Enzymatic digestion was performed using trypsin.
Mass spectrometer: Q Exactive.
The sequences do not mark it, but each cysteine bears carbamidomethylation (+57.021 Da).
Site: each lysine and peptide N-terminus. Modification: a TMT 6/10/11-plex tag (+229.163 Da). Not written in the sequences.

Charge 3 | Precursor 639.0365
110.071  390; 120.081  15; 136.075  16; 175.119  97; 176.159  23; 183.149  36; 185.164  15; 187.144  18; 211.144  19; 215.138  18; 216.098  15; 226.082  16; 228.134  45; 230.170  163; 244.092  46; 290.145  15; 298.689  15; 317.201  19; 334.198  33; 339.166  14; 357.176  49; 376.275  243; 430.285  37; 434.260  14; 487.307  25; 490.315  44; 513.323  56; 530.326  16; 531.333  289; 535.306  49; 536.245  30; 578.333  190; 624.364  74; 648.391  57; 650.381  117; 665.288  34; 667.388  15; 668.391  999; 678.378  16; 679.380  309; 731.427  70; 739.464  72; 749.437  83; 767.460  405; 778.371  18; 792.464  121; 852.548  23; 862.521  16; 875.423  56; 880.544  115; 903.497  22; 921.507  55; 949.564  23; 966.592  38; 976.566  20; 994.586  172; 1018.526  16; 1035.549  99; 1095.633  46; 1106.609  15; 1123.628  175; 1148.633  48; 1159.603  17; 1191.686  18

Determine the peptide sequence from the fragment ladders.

Taking the precursor at m/z 639.0365 with its charge of 3+, we get a neutral mass of 1914.088 Da.

y series, read from the C-terminus, starting from water plus a proton (19.018):
y1 376.275: +357.257 = K(+229.16)
y3 578.333: +202.058 = a mass that would fit A + M, or D + S
y4 679.380: +101.047 = T
y5 792.464: +113.084 = L/I
y6 921.507: +129.043 = E
y7 1035.549: +114.042 = N
y8 1148.633: +113.084 = L/I
From the final y ion to the whole peptide (MH+): 766.46 = a gap, left open

b series, N-terminal residue first, counted from a proton (1.007):
b1 317.201: +316.194 = S with the terminal +229.16
b2 430.285: +113.084 = L/I
b3 531.333: +101.048 = T
b4 668.391: +137.058 = H
b5 767.460: +99.069 = V
b6 880.544: +113.084 = L/I
b7 994.586: +114.042 = N
b8 1123.628: +129.042 = E

What the steps support is SLTHVLNELT<gap 202.058>K; they leave the rest open. Read L as L or I.

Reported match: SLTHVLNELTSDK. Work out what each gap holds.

SD accounts for the 202.058 gap (calc. 202.059).
The whole peptide comes to 1914.083 Da, against 1914.088 measured.

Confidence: confident
Peak identities: {"110.071": "immonium H", "187.144": "int. LT-CO", "215.138": "int. LT", "216.098": "int. NE-CO", "226.082": "int. NE-H2O", "228.134": "int. LN", "230.170": "whole tag", "244.092": "int. NE", "317.201": "b1", "339.166": "int. LNE-H2O", "357.176": "int. LNE", "376.275": "y1", "430.285": "b2", "513.323": "b3-H2O", "531.333": "b3", "578.333": "y3", "650.381": "b4-H2O", "668.391": "b4", "679.380": "y4", "739.464": "a5", "767.460": "b5", "792.464": "y5", "852.548": "a6", "880.544": "b6", "903.497": "y6-H2O", "921.507": "y6", "966.592": "a7", "994.586": "b7", "1018.526": "y7-NH3", "1035.549": "y7", "1095.633": "a8", "1106.609": "b8-NH3", "1123.628": "b8", "1148.633": "y8"}